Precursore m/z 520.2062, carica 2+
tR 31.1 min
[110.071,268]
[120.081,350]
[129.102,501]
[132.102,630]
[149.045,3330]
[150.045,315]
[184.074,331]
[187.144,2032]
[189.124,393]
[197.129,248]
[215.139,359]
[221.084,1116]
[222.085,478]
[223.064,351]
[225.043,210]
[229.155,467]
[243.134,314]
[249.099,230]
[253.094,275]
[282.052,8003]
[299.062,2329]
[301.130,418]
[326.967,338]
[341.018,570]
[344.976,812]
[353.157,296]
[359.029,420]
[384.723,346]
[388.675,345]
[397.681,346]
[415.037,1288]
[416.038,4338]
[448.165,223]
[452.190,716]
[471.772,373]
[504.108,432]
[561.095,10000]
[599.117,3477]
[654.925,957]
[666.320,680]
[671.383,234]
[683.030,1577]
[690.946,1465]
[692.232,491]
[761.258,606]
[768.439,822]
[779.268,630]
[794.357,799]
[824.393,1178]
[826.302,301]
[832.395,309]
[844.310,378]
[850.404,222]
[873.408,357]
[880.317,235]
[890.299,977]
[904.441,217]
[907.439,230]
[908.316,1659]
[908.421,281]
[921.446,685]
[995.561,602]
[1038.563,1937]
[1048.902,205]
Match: YHM[Oxidation]EDSEI (highly likely)
Precursor mass error: +1.4 ppm
Matched intensity: 10%
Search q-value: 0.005
Source protein: Protein OS-9 (OS9, Q13438)
Position in protein: 131-138
Protein's organism: Homo sapiens
Measured neutral mass: 1038.398 Da
Fragment ions:
132.10,y1 +I
301.13,b2 +YH
448.17,b3 +M[Oxidation]
692.23,b5 +ED
779.27,b6 +S
908.32,b7 +E
243.13,y2-18
761.26,b6-18
844.31,b7-64
890.30,b7-18
880.32,a7
110.07,imm H

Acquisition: The sample is from Homo sapiens. Experimental condition: material: primary tumor tissue (colon); clinical group: colorectal adenocarcinoma; extract: HLA class I peptides (W6/32 immunoprecipitation). No protease step here; the peptides were measured undigested. Mass spectrometer: Orbitrap Ascend.